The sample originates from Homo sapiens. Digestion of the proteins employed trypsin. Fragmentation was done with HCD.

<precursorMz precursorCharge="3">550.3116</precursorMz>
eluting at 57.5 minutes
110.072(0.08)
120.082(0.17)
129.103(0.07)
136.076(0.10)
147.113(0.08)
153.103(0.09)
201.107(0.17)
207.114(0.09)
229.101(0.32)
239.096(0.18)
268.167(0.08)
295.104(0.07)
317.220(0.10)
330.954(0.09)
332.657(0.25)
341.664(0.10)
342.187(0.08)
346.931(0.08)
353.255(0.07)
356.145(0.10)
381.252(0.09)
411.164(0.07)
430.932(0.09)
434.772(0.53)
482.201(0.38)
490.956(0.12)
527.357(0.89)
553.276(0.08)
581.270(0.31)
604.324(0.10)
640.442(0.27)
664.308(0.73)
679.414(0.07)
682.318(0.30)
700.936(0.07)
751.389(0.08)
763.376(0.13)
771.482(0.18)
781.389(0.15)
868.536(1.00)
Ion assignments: H immonium at 110.072; y1-H2O at 129.103; y1 at 147.113; int. PM-CO at 201.107; int. PM at 229.101; int. PLG at 268.167; y3 at 317.220; b7-H2O 2+ at 332.657; b7 2+ at 341.664; int. PMI at 342.187; int. IPLG at 381.252; b4 at 411.164; y8 2+ at 434.772; b5 at 482.201; y5 at 527.357; a6 at 553.276; b6 at 581.270; y6 at 640.442; b7-H2O at 664.308; b7 at 682.318; b8-H2O at 763.376; y7 at 771.482; b8 at 781.389; y8 at 868.536
What it could be:
  HGSEAVTVPMIPLGLK | confident
Molecular formula: C74H125N19O21S
Theoretical neutral mass: 1647.9018 Da
Error: +6.8 ppm
Stretches of unproven order: H1-E4, P12-L13, G14-L15